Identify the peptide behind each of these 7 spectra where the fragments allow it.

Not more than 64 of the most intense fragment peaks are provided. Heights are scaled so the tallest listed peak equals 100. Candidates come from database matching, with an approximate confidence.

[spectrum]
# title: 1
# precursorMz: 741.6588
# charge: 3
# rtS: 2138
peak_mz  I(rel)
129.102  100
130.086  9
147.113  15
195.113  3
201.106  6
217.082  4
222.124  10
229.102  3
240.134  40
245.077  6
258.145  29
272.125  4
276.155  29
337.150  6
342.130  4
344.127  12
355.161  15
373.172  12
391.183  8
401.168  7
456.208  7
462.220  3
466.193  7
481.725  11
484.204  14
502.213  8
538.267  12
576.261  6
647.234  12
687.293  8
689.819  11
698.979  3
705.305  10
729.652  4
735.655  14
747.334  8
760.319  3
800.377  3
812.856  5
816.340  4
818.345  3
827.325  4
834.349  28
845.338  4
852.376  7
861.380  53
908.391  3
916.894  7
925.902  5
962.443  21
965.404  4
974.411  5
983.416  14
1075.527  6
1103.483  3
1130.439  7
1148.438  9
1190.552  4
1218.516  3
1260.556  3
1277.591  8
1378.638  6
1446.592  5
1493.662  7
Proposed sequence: EKDEPMDTSDIKEENADEK - 99%
Mods: none
Molecular formula: C89H143N23O41S
Matched intensity: 90%
Backbone bonds with an ion: 17 of 18
Ion assignments: y1-H2O (129.102), y15++ (861.380), b2-H2O (240.134), b2 (258.145), y2 (276.155), y7 (834.349), y8 (962.443), b3-H2O (355.161), y1 (147.113), b4-H2O (484.204), y17++ (983.416), p-H2O+++ (735.655), b3 (373.172), y9++ (538.267), int PMDTSD (647.234), int PMD (344.127), y12++ (689.819), y8++ (481.725), y6 (705.305), b10 (1148.438), y1-NH3 (130.086), b4 (502.213), y11 (1277.591), y6-H2O (687.293), y3 (391.183), y13++ (747.334), b16++ (916.894), y13 (1493.662), y15-H2O++ (852.376), b10-H2O (1130.439), y12 (1378.638), y5 (576.261), int DE (245.077), int PM-CO (201.106), y9 (1075.527), y14++ (812.856), b17++ (974.411), y16++ (925.902), y10 (1190.552), int DEP (342.130), b7 (845.338), b17-H2O++ (965.404), int DT (217.082), y7-H2O (816.340), b7-H2O (827.325), y4 (462.220), b16-NH3++ (908.391), int PM (229.102), y11-NH3 (1260.556)

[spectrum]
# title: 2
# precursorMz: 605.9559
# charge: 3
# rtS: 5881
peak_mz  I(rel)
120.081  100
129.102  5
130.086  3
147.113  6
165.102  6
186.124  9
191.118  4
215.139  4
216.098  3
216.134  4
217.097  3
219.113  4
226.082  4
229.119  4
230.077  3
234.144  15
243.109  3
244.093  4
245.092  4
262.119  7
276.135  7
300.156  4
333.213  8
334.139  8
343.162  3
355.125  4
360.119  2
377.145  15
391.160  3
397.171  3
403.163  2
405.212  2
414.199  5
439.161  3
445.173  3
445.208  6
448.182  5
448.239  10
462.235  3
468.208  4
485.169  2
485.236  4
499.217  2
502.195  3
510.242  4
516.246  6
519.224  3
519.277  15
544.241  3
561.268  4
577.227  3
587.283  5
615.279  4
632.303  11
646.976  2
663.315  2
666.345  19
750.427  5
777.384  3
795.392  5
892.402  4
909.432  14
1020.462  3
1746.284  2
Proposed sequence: FNDLAAFQNEFADVSK - 99%
Mods: none
Molecular formula: C82H118N20O27
Matched intensity: 77%
Backbone bonds with an ion: 12 of 15
Ion assignments: imm. F (120.081), y6 (666.345), y2 (234.144), y5 (519.277), b3 (377.145), y8 (909.432), b6 (632.303), y4 (448.239), int FAD (334.139), y3 (333.213), int FQ (276.135), b2 (262.119), y1 (147.113), y1-H2O (129.102), y7 (795.392), int NDLA (414.199), y8-NH3 (892.402), int DL (229.119), int NE-H2O (226.082), b2-NH3 (245.092), y2-H2O (216.134), b5 (561.268), int DLA (300.156), b6-NH3 (615.279), int NE (244.093), int AF (219.113), y9-H2O++ (510.242), int AF-CO (191.118), int ND (230.077), y9-NH3 (1020.462), b5-NH3 (544.241), int NDL (343.162), y7-H2O (777.384), int NEF (391.160), int QN (243.109), int NE-CO (216.098), y1-NH3 (130.086), b3-NH3 (360.119)

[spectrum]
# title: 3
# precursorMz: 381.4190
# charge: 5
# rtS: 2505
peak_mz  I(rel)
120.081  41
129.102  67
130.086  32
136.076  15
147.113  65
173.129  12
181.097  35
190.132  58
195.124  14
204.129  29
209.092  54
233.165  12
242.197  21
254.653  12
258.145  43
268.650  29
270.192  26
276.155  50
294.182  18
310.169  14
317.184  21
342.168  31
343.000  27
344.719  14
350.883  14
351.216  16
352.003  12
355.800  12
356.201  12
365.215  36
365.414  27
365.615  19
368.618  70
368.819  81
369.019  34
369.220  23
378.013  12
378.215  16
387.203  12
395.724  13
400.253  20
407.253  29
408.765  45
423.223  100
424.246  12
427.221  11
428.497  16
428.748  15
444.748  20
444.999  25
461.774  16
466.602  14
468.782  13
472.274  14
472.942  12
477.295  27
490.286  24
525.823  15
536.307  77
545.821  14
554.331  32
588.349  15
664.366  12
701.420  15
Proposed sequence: RLHEM(ox)LGPHMLRRLK - 99%
Mods: oxidation on M5
Molecular formula: C82H143N29O19S2
Matched intensity: 45%
Backbone bonds with an ion: 9 of 14
Ion assignments: p-CH4SO^5 M+1 (368.819), p-CH4SO^5 (368.618), y1-H2O (129.102), y1 (147.113), y6++ (408.765), p-CH4SO^5 M+2 (369.019), y1-NH3 (130.086), y9++ (554.331), b5++ (342.168), b4++ (268.650), b3++ (204.129), b3 (407.253), y7++ (477.295), b2 (270.192), p-CH4SO^5 M+3 (369.220), a2 (242.197), y6-NH3++ (400.253), y8+++ M+1 (351.216), p-NH3^5 M+1 (378.215), y8++ (525.823), b3-H2O++ (195.124), y8+++ (350.883), y9-NH3++ (545.821), y7-NH3++ (468.782), p-NH3^5 (378.013), b7++ (427.221)

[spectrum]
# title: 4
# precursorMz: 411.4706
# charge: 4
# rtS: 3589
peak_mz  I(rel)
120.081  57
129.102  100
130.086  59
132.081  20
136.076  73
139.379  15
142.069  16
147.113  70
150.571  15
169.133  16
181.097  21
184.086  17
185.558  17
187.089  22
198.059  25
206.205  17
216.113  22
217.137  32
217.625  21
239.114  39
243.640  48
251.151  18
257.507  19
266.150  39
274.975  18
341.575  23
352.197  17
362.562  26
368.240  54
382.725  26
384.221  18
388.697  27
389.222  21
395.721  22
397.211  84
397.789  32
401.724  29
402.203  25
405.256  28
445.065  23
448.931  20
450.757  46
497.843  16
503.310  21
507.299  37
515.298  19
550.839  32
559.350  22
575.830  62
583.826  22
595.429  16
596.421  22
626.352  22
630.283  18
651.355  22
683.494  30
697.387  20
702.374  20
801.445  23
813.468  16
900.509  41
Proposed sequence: M(ox)MLTHLVVRPGMGGK - 75%; alternatively MM(ox)LTHLVVRPGMGGK - 20%
Ion assignments (top candidate): y1-H2O (129.102), y1 (147.113), y11++ (575.830), y1-NH3 (130.086), y9++ (450.757), y9 (900.509), y10++ (507.299), y8 (801.445), y12++ (626.352), y7 (702.374), y11+++ (384.221), b5 (630.283), int LTH (352.197)

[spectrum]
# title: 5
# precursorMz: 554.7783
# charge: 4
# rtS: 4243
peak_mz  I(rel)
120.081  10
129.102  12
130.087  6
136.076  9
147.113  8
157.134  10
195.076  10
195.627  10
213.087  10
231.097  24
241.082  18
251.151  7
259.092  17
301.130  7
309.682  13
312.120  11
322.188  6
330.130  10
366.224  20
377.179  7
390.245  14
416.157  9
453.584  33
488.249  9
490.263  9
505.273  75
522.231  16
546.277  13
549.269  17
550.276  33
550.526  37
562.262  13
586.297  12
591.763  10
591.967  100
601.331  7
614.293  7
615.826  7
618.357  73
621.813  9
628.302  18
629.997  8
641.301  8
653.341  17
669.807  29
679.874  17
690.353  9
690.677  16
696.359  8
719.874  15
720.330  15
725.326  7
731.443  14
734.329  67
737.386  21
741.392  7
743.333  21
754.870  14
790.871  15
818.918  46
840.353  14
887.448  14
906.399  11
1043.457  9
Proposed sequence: EEAIHYDDRAVGELLDRSK - 99%
Mods: none
Molecular formula: C94H150N28O34
Matched intensity: 78%
Backbone bonds with an ion: 12 of 18
Ion assignments: y15+++ (591.967), y4 (505.273), y5 (618.357), b13-H2O++ (734.329), y14++ (818.918), p-NH3++++ (550.526), y12+++ (453.584), p-H2O++++ (550.276), b12-H2O++ (669.807), a2 (231.097), y13++ (737.386), b6 (743.333), y6++ (366.224), b2-H2O (241.082), y17+++ (653.341), y12++ (679.874), b2 (259.092), b14-H2O++ (790.871), y15++ (887.448), y6 (731.443), y3 (390.245), b7-H2O (840.353), b5-H2O (562.262), y5++ (309.682), y14+++ (546.277), y1-H2O (129.102), b3-H2O (312.120), b10-H2O++ (591.763), y3++ (195.627), b3 (330.130), imm. Y (136.076), int HYD (416.157), y4-NH3 (488.249), y18+++ (696.359), y1 (147.113), b11-H2O++ (641.301), int IH (251.151), y5-NH3 (601.331), int HY (301.130), b6-H2O (725.326), int AIH (322.188), y1-NH3 (130.087)

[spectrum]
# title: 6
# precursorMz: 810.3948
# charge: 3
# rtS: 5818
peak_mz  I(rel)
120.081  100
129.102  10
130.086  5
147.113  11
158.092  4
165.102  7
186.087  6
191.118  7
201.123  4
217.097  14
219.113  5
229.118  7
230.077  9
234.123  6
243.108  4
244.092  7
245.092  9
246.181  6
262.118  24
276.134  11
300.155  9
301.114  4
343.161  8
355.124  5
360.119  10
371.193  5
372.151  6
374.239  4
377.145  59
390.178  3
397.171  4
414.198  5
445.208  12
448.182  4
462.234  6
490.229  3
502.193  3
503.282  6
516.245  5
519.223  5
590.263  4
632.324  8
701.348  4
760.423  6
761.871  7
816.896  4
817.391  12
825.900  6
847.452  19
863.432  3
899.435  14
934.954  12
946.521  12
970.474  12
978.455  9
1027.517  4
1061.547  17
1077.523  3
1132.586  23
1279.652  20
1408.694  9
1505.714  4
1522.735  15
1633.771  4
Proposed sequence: FNDLAAFQNEFADVSKEEQVK - 99%
Mods: none
Molecular formula: C108H161N27O37
Matched intensity: 83%
Backbone bonds with an ion: 18 of 20
Ion assignments: imm. F (120.081), b3 (377.145), b2 (262.118), y10 (1132.586), y11 (1279.652), y7 (847.452), y9 (1061.547), y13 (1522.735), y16++ (934.954), y8 (946.521), y14-NH3++ (817.391), y17++ (970.474), int FQ (276.134), y1 (147.113), y1-H2O (129.102), b3-NH3 (360.119), b2-NH3 (245.092), int ND (230.077), int DLA (300.155), y12 (1408.694), int NDL (343.161), y5 (632.324), y13++ (761.871), int DL (229.118), int AF-CO (191.118), int NE (244.092), y4 (503.282), y6 (760.423), int QNE (372.151), y2 (246.181), y14++ (825.900), a2 (234.123), a4 (462.234), y1-NH3 (130.086), int DLAA (371.193), int AF (219.113), int FQNE (519.223), int NDLA (414.198), y14-H2O++ (816.896), int DL-CO (201.123), y14-NH3 (1633.771), y13-NH3 (1505.714), int QN (243.108), y3 (374.239), b4 (490.229), int FQN (390.178)

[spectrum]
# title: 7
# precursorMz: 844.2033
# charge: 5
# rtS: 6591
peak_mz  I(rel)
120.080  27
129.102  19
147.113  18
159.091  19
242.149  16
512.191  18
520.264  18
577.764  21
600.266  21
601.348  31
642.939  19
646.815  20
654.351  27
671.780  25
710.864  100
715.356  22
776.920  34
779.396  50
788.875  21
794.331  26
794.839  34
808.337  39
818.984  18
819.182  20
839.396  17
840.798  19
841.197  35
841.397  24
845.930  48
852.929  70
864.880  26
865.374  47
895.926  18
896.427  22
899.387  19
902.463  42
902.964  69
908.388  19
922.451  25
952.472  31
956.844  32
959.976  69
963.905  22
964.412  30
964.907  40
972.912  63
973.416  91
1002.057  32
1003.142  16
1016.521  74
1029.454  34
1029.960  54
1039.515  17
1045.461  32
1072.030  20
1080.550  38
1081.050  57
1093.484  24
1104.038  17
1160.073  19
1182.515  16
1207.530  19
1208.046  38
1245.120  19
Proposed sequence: WHERSYWHC(cam)SWISELQLDVFHPLMYRYYMRK - 99%
Mods: carbamidomethylation on C9
Molecular formula: C197H274N52O47S3
Matched intensity: 65%
Backbone bonds with an ion: 16 of 30
Ion assignments: y10++ (710.864), b14++ M+1 (973.416), y15++ (1016.521), y12++ (852.929), y14++ (959.976), y13++ M+1 (902.964), b14++ (972.912), y16++ M+1 (1081.050), b15++ M+1 (1029.960), y11++ (779.396), b12++ M+1 (865.374), y13++ (902.463), b14-NH3++ M+1 (964.907), b11++ (808.337), y16++ (1080.550), b15++ (1029.454), b7 (1045.461), b14-NH3++ (964.412), imm. F (120.080), b12++ (864.880), b9++ (671.780), b16++ (1093.484), b14-H2O++ (963.905), y16-NH3++ (1072.030), b13-H2O++ (899.387), b13++ (908.388), y19++ (1245.120), imm. W (159.091), y1-H2O (129.102), p-NH3^5 (840.798), b18++ (1207.530), y1 (147.113), int LQ (242.149), b8 (1182.515), b23+++ (1003.142)

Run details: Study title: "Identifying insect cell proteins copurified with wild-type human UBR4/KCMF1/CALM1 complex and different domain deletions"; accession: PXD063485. The sample analysed here came from Trichoplusia ni. Sample details: strain: High Five cells; material: purified recombinant human UBR4/KCMF1/CALM1 complex with copurified insect proteins; extract: HisTrap affinity and size-exclusion purification. enzyme=trypsin. Fragmentation was carried out by HCD, with Orbitrap Exploris 480 as the instrument.